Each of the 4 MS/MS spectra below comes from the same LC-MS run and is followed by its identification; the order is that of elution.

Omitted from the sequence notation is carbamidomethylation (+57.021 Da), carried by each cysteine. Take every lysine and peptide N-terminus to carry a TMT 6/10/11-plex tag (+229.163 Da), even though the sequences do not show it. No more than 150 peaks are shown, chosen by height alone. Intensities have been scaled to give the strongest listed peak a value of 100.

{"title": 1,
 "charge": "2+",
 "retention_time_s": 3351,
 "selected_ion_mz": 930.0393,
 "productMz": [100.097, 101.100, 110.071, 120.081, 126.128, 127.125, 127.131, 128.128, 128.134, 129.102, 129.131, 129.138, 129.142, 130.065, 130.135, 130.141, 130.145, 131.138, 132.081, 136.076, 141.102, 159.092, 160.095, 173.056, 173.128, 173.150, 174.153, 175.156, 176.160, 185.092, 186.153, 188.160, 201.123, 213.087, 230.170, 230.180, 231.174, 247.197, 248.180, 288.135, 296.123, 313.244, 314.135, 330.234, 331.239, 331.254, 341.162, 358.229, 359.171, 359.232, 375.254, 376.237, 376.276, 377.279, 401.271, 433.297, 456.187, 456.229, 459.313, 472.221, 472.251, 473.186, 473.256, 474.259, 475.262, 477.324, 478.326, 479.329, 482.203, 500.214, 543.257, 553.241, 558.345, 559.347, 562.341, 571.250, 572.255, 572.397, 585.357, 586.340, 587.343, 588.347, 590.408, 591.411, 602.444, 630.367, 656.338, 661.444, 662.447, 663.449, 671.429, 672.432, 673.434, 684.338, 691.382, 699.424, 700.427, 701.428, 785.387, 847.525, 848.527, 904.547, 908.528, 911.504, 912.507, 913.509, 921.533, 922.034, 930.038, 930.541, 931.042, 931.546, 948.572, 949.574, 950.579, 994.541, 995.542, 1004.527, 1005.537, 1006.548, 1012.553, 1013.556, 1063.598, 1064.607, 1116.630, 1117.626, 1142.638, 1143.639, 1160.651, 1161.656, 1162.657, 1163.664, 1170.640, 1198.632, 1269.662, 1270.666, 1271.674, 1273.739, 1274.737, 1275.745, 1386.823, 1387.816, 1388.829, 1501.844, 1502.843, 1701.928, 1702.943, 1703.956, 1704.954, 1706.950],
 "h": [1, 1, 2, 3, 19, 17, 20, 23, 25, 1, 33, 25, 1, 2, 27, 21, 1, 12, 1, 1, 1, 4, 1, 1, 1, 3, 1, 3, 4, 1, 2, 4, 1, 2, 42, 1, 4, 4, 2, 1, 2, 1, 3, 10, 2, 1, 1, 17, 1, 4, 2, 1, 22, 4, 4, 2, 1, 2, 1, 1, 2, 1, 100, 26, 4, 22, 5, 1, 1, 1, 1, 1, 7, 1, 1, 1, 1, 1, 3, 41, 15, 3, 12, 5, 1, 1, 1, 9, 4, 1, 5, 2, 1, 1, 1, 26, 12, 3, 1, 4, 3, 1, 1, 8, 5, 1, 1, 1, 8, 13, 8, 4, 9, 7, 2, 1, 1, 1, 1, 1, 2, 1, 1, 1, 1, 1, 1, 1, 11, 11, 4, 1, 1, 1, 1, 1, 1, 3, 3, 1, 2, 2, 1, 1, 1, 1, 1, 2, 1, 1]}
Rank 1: QDILPDTWALTK
Assignment confidence: 99%
Next best: n/a
Molecular formula: C80[13C]8H141N17[15N]2O24
Neutral mass: 1858.064 Da
Identified fragments: 126.128 (tag reporter), 127.125 (tag reporter), 127.131 (tag reporter), 128.128 (tag reporter), 128.134 (tag reporter), 129.131 (tag reporter), 129.138 (tag reporter), 129.142 (tag reporter), 130.135 (tag reporter), 130.141 (tag reporter), 130.145 (tag reporter), 131.138 (tag reporter), 159.092 (imm W), 160.095 (imm W M+1), 185.092 (internal PD-CO), 213.087 (internal PD), 230.170 (intact tag), 231.174 (intact tag M+1), 288.135 (internal TW), 296.123 (internal PDT-H2O), 314.135 (internal PDT), 330.234 (a1+), 331.239 (a1+ M+1), 341.162 (internal TWA-H2O), 358.229 (b1+), 359.171 (internal TWA), 359.232 (b1+ M+1), 376.276 (y1+), 377.279 (y1+ M+1), 456.229 (b2-NH3+), 459.313 (y2-H2O+), 473.256 (b2+), 474.259 (b2+ M+1), 475.262 (b2+ M+2), 477.324 (y2+), 478.326 (y2+ M+1), 479.329 (y2+ M+2), 500.214 (internal PDTW), 558.345 (a3+), 559.347 (a3+ M+1), 571.250 (internal PDTWA), 572.255 (internal PDTWA M+1), 572.397 (y3-H2O+), 586.340 (b3+), 587.343 (b3+ M+1), 588.347 (b3+ M+2), 590.408 (y3+), 591.411 (y3+ M+1), 661.444 (y4+), 662.447 (y4+ M+1), 663.449 (y4+ M+2), 671.429 (a4+), 672.432 (a4+ M+1), 673.434 (a4+ M+2), 684.338 (internal PDTWAL), 699.424 (b4+), 700.427 (b4+ M+1), 701.428 (b4+ M+2), 847.525 (y5+), 848.527 (y5+ M+1), 911.504 (b6+), 912.507 (b6+ M+1), 913.509 (b6+ M+2), 921.533 (precursor-NH3++), 922.034 (precursor-NH3++ M+1), 930.038 (precursor++), 930.541 (precursor++ M+1), 931.042 (precursor++ M+2), 931.546 (precursor++ M+3), 948.572 (y6+), 949.574 (y6+ M+1), 950.579 (y6+ M+2), 994.541 (b7-H2O+), 995.542 (b7-H2O+ M+1), 1012.553 (b7+), 1013.556 (b7+ M+1), 1063.598 (y7+), 1064.607 (y7+ M+1), 1142.638 (y8-H2O+), 1160.651 (y8+), 1161.656 (y8+ M+1), 1162.657 (y8+ M+2), 1163.664 (y8+ M+3), 1170.640 (a8+), 1198.632 (b8+), 1269.662 (b9+), 1270.666 (b9+ M+1), 1271.674 (b9+ M+2), 1273.739 (y9+), 1274.737 (y9+ M+1), 1275.745 (y9+ M+2), 1386.823 (y10+), 1387.816 (y10+ M+1), 1388.829 (y10+ M+2), 1501.844 (y11+), 1502.843 (y11+ M+1)

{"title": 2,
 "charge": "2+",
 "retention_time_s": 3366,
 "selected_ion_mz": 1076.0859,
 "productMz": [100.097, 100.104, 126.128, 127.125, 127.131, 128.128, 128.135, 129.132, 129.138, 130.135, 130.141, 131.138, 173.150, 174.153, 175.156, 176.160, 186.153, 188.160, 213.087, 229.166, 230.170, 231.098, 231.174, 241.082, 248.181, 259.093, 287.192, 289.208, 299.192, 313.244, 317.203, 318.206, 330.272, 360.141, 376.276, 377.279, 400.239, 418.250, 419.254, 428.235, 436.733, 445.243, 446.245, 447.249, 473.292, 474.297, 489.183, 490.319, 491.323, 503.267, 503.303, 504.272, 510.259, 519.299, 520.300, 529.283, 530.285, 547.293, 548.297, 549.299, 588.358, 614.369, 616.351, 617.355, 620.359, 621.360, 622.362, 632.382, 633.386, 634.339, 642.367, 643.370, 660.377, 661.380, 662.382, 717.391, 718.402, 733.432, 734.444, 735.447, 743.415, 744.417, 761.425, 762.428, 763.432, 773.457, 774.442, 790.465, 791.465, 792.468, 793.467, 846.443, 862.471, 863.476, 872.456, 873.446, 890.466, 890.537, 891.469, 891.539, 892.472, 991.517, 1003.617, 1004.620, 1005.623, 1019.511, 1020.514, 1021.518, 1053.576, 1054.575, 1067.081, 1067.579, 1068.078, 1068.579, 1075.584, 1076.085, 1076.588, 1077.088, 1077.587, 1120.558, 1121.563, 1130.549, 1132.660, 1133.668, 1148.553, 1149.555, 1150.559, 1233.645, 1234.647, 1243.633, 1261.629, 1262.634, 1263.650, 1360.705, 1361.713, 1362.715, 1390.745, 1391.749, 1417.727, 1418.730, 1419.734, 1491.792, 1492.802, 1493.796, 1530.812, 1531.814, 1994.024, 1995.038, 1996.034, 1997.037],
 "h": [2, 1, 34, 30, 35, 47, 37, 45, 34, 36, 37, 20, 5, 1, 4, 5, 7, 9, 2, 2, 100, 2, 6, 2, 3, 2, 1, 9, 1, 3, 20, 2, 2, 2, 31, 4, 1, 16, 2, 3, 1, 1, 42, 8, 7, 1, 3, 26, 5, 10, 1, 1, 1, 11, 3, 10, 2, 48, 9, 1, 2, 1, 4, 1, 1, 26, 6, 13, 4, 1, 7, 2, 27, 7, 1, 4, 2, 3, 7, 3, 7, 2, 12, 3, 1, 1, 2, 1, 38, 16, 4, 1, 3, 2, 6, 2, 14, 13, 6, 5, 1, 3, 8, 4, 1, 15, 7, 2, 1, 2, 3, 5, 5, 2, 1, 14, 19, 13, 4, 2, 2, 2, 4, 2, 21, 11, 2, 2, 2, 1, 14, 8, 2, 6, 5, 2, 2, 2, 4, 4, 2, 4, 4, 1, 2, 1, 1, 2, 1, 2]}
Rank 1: SETITEEELVGLMNK
Assignment confidence: 99%
Next best: n/a
Molecular formula: C87[13C]8H161N19[15N]2O32S
Neutral mass: 2150.157 Da
Identified fragments: 126.128 (tag reporter), 127.125 (tag reporter), 127.131 (tag reporter), 128.128 (tag reporter), 128.135 (tag reporter), 129.132 (tag reporter), 129.138 (tag reporter), 130.135 (tag reporter), 130.141 (tag reporter), 131.138 (tag reporter), 213.087 (internal ET-H2O), 230.170 (intact tag), 231.098 (internal ET), 231.174 (intact tag M+1), 241.082 (internal EE-H2O), 259.093 (internal EE), 289.208 (a1+), 317.203 (b1+), 318.206 (b1+ M+1), 360.141 (internal TEE), 376.276 (y1+), 377.279 (y1+ M+1), 418.250 (a2+), 419.254 (a2+ M+1), 428.235 (b2-H2O+), 446.245 (b2+), 447.249 (b2+ M+1), 473.292 (y2-NH3+), 474.297 (y2-NH3+ M+1), 489.183 (internal TEEE), 490.319 (y2+), 491.323 (y2+ M+1), 519.299 (a3+), 520.300 (a3+ M+1), 529.283 (b3-H2O+), 530.285 (b3-H2O+ M+1), 547.293 (b3+), 548.297 (b3+ M+1), 549.299 (b3+ M+2), 621.360 (y3+), 622.362 (y3+ M+1), 632.382 (a4+), 633.386 (a4+ M+1), 642.367 (b4-H2O+), 643.370 (b4-H2O+ M+1), 660.377 (b4+), 661.380 (b4+ M+1), 662.382 (b4+ M+2), 733.432 (a5+), 734.444 (y4+), 735.447 (y4+ M+1), 743.415 (b5-H2O+), 744.417 (b5-H2O+ M+1), 761.425 (b5+), 762.428 (b5+ M+1), 763.432 (b5+ M+2), 774.442 (y5-NH3+), 791.465 (y5+), 792.468 (y5+ M+1), 793.467 (y5+ M+2), 862.471 (a6+), 863.476 (a6+ M+1), 872.456 (b6-H2O+), 890.466 (b6+), 890.537 (y6+), 891.469 (b6+ M+1), 891.539 (y6+ M+1), 892.472 (b6+ M+2), 991.517 (a7+), 1003.617 (y7+), 1004.620 (y7+ M+1), 1005.623 (y7+ M+2), 1019.511 (b7+), 1020.514 (b7+ M+1), 1021.518 (b7+ M+2), 1067.081 (precursor-H2O++), 1067.579 (precursor-NH3++), 1068.078 (precursor-NH3++ M+1), 1068.579 (precursor-NH3++ M+2), 1076.085 (precursor++), 1076.588 (precursor++ M+1), 1077.088 (precursor++ M+2), 1077.587 (precursor++ M+3), 1120.558 (a8+), 1121.563 (a8+ M+1), 1130.549 (b8-H2O+), 1132.660 (y8+), 1133.668 (y8+ M+1), 1148.553 (b8+), 1149.555 (b8+ M+1), 1150.559 (b8+ M+2), 1233.645 (a9+), 1234.647 (a9+ M+1), 1243.633 (b9-H2O+), 1261.629 (b9+), 1262.634 (b9+ M+1), 1360.705 (b10+), 1361.713 (b10+ M+1), 1362.715 (b10+ M+2), 1390.745 (y10+), 1391.749 (y10+ M+1), 1417.727 (b11+), 1418.730 (b11+ M+1), 1419.734 (b11+ M+2), 1491.792 (y11+), 1492.802 (y11+ M+1), 1493.796 (y11+ M+2), 1530.812 (b12+), 1531.814 (b12+ M+1)

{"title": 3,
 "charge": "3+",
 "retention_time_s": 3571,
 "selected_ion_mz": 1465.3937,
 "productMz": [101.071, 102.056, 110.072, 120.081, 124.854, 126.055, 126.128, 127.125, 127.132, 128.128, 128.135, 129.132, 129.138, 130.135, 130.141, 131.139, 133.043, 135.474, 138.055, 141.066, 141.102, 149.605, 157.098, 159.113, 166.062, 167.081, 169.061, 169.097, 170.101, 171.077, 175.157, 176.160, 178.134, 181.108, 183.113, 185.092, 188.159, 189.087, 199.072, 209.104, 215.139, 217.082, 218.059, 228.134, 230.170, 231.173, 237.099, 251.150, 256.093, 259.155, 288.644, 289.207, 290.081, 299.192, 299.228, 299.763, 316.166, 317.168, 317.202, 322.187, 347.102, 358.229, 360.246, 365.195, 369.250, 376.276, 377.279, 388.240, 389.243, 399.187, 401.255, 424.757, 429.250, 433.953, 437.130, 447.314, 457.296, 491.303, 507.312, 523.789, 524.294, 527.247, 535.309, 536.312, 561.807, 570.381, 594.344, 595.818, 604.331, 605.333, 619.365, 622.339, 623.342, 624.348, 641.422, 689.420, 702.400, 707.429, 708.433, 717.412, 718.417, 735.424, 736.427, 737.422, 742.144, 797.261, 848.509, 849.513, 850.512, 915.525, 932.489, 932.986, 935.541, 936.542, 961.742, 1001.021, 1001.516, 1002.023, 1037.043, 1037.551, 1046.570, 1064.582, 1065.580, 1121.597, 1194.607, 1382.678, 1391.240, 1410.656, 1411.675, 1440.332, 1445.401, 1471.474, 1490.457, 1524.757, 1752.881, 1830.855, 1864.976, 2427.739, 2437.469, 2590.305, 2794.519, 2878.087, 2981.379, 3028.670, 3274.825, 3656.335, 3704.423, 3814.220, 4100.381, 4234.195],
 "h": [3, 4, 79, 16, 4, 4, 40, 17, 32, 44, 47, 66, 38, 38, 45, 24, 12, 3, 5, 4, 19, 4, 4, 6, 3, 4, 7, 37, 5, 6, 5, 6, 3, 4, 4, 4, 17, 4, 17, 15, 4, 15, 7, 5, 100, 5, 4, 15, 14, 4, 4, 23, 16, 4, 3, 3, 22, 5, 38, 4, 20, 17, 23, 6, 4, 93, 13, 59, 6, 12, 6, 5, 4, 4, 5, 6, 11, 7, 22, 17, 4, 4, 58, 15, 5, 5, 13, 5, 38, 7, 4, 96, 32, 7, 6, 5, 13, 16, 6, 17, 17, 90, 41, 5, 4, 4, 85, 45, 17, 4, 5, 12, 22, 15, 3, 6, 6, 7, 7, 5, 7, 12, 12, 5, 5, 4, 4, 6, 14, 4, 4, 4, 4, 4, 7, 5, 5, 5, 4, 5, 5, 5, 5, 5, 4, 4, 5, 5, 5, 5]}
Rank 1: SAFSIISEGCEILNIHAPAFIPSVDQEESEQM[Oxidation]QDK
Assignment confidence: 90%
Next best: n/a
Molecular formula: C185[13C]8H303N45[15N]2O65S2
Neutral mass: 4393.159 Da
Identified fragments: 101.071 (imm Q), 102.056 (imm E), 110.072 (imm H), 120.081 (imm F), 126.128 (tag reporter), 127.125 (tag reporter), 127.132 (tag reporter), 128.128 (tag reporter), 128.135 (tag reporter), 129.132 (tag reporter), 129.138 (tag reporter), 130.135 (tag reporter), 130.141 (tag reporter), 131.139 (tag reporter), 133.043 (imm C(cam)), 141.102 (internal AP-CO), 157.098 (internal PS-CO), 167.081 (internal PS-H2O), 169.097 (internal AP), 170.101 (internal AP M+1), 181.108 (internal HA-CO), 185.092 (internal PS), 189.087 (internal SE-CO), 199.072 (internal SE-H2O), 209.104 (internal HA), 217.082 (internal SE), 218.059 (internal GC), 228.134 (internal LN), 230.170 (intact tag), 231.173 (intact tag M+1), 251.150 (internal IH), 289.207 (a1+), 290.081 (internal CE), 316.166 (internal PAF), 317.168 (internal PAF M+1), 317.202 (b1+), 322.187 (internal IHA), 347.102 (internal EGC), 360.246 (a2+), 365.195 (internal NIH), 376.276 (y1+), 377.279 (y1+ M+1), 388.240 (b2+), 389.243 (b2+ M+1), 399.187 (internal PSVD), 429.250 (internal PAFI), 491.303 (y2+), 507.312 (a3+), 527.247 (internal PSVDQ), 535.309 (b3+), 536.312 (b3+ M+1), 594.344 (a4+), 604.331 (b4-H2O+), 605.333 (b4-H2O+ M+1), 619.365 (y3+), 622.339 (b4+), 623.342 (b4+ M+1), 624.348 (b4+ M+2), 702.400 (y4-CH4SO+), 707.429 (a5+), 708.433 (a5+ M+1), 717.412 (b5-H2O+), 735.424 (b5+), 736.427 (b5+ M+1), 848.509 (b6+), 849.513 (b6+ M+1), 850.512 (b6+ M+2), 935.541 (b7+), 936.542 (b7+ M+1), 1001.021 (b16++), 1001.516 (b16++ M+1), 1002.023 (b16++ M+2), 1046.570 (b8-H2O+), 1064.582 (b8+), 1065.580 (b8+ M+1), 1121.597 (b9+), 1830.855 (y14-CH4SO+)

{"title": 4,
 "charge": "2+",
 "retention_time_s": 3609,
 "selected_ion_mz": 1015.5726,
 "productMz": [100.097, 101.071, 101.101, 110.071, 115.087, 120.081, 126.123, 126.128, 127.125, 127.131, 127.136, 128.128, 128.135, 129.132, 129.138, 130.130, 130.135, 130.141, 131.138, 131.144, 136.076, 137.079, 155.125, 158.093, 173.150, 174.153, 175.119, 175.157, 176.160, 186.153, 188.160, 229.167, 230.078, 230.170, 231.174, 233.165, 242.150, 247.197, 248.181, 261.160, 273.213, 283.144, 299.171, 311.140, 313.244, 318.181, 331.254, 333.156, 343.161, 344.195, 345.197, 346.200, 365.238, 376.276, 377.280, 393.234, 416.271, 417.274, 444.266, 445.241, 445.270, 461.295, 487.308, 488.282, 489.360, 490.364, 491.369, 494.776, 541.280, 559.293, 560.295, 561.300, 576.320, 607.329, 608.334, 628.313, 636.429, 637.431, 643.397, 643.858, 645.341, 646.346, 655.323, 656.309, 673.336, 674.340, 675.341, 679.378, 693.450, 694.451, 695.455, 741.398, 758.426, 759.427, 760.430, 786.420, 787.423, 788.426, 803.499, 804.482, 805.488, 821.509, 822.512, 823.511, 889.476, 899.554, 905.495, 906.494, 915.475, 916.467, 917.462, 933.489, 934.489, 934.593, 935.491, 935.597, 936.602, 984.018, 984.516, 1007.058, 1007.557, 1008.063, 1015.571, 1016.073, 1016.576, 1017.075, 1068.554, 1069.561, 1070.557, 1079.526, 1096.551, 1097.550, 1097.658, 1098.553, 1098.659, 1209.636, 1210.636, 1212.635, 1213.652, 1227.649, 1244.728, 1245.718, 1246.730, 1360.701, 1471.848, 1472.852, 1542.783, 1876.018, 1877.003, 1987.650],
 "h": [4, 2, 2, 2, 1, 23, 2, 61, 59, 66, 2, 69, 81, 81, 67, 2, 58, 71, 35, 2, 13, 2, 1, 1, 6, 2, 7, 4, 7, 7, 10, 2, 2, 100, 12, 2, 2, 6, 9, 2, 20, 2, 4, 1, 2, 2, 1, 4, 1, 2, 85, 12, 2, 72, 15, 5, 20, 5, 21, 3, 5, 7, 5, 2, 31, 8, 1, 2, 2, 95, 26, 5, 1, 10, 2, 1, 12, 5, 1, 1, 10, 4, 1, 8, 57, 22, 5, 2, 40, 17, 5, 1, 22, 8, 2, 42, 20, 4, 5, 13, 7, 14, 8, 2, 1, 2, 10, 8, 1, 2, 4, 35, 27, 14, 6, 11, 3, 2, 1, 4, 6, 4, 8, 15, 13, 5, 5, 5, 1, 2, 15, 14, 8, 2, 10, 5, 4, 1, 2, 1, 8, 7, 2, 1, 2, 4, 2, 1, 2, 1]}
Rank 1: DVDNLFYLQGFLK
Assignment confidence: 99%
Next best: n/a
Molecular formula: C91[13C]8H150N18[15N]2O25
Neutral mass: 2029.131 Da
Identified fragments: 101.071 (imm Q), 120.081 (imm F), 126.123 (tag reporter), 126.128 (tag reporter), 127.125 (tag reporter), 127.131 (tag reporter), 127.136 (tag reporter), 128.128 (tag reporter), 128.135 (tag reporter), 129.132 (tag reporter), 129.138 (tag reporter), 130.130 (tag reporter), 130.135 (tag reporter), 130.141 (tag reporter), 131.138 (tag reporter), 131.144 (tag reporter), 136.076 (imm Y), 137.079 (imm Y M+1), 230.078 (internal DN), 230.170 (intact tag), 231.174 (intact tag M+1), 233.165 (internal LF-CO), 242.150 (internal LQ), 261.160 (internal LF), 283.144 (internal FY-CO), 299.171 (internal LQG), 311.140 (internal FY), 318.181 (internal GFL), 333.156 (internal QGF), 343.161 (internal DNL), 345.197 (b1+), 346.200 (b1+ M+1), 376.276 (y1+), 377.280 (y1+ M+1), 416.271 (a2+), 417.274 (a2+ M+1), 444.266 (b2+), 445.270 (b2+ M+1), 489.360 (y2+), 490.364 (y2+ M+1), 491.369 (y2+ M+2), 541.280 (b3-H2O+), 559.293 (b3+), 560.295 (b3+ M+1), 561.300 (b3+ M+2), 636.429 (y3+), 637.431 (y3+ M+1), 645.341 (a4+), 646.346 (a4+ M+1), 655.323 (b4-H2O+), 656.309 (b4-NH3+), 673.336 (b4+), 674.340 (b4+ M+1), 675.341 (b4+ M+2), 693.450 (y4+), 694.451 (y4+ M+1), 695.455 (y4+ M+2), 758.426 (a5+), 759.427 (a5+ M+1), 760.430 (a5+ M+2), 786.420 (b5+), 787.423 (b5+ M+1), 788.426 (b5+ M+2), 804.482 (y5-NH3+), 805.488 (y5-NH3+ M+1), 821.509 (y5+), 822.512 (y5+ M+1), 823.511 (y5+ M+2), 905.495 (a6+), 906.494 (a6+ M+1), 915.475 (b6-H2O+), 916.467 (b6-NH3+), 933.489 (b6+), 934.489 (b6+ M+1), 934.593 (y6+), 935.491 (b6+ M+2), 935.597 (y6+ M+1), 936.602 (y6+ M+2), 1007.058 (precursor-NH3++), 1007.557 (precursor-NH3++ M+1), 1008.063 (precursor-NH3++ M+2), 1015.571 (precursor++), 1016.073 (precursor++ M+1), 1016.576 (precursor++ M+2), 1017.075 (precursor++ M+3), 1068.554 (a7+), 1069.561 (a7+ M+1), 1070.557 (a7+ M+2), 1079.526 (b7-NH3+), 1096.551 (b7+), 1097.550 (b7+ M+1), 1097.658 (y7+), 1098.553 (b7+ M+2), 1098.659 (y7+ M+1), 1209.636 (b8+), 1210.636 (b8+ M+1), 1244.728 (y8+), 1471.848 (y10+)

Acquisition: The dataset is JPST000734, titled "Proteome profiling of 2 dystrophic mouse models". Organism of origin: Mus musculus. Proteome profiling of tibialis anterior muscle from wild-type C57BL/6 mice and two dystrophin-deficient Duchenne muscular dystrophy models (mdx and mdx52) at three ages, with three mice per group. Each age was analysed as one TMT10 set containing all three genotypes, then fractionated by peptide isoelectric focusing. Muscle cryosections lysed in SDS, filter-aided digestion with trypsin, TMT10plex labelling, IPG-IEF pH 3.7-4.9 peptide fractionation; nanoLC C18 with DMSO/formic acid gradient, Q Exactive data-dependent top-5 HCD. Sample conditions: strain: C57BL/6 background; material: tibialis anterior muscle; health: mixed: healthy and Duchenne muscular dystrophy models; multiplexed genotypes: wild type, mdx, mdx52 (3 mice each); fraction: IEF fraction 24. Proteins were proteolysed with trypsin. MS2 spectra: HCD, acquired on Q Exactive.